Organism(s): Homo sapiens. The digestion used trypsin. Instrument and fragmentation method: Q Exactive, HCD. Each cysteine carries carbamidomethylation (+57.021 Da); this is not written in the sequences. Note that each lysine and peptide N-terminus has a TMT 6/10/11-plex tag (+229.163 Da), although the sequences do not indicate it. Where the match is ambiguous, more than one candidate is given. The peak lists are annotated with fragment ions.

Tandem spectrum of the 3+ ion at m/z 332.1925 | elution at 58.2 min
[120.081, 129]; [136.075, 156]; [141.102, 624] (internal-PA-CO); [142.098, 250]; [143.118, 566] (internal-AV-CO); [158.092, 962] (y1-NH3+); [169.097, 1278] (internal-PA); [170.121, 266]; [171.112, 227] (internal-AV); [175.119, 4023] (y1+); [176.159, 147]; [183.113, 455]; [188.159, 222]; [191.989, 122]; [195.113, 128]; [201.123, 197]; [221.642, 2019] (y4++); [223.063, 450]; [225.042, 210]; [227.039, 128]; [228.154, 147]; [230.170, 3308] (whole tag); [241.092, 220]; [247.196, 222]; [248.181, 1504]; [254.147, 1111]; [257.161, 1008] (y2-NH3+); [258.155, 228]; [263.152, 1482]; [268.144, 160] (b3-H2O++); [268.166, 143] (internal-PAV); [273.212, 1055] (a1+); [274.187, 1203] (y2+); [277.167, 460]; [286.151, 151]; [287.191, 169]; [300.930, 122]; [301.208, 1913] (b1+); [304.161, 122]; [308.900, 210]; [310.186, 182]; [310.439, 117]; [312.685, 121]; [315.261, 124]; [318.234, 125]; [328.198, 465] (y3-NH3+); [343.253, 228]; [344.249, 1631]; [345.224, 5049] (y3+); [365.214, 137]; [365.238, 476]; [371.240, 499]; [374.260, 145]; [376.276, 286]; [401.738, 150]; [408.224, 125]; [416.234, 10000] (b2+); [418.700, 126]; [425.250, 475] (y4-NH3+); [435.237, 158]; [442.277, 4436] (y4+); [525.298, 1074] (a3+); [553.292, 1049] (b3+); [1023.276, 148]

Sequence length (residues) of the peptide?
Its length is 7 residues.

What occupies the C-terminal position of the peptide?
Arginine (R).

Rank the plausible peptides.
ADHPAVR
Assignment confidence: 99%
Close rivals: none

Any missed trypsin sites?
The peptide contains none.

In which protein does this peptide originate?
CGG triplet repeat-binding protein 1 (CGGBP1, Q9UFW8), residues 121 to 127.

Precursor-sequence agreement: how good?
That is an error of -0.2 ppm, since the calculated m/z is 332.1926.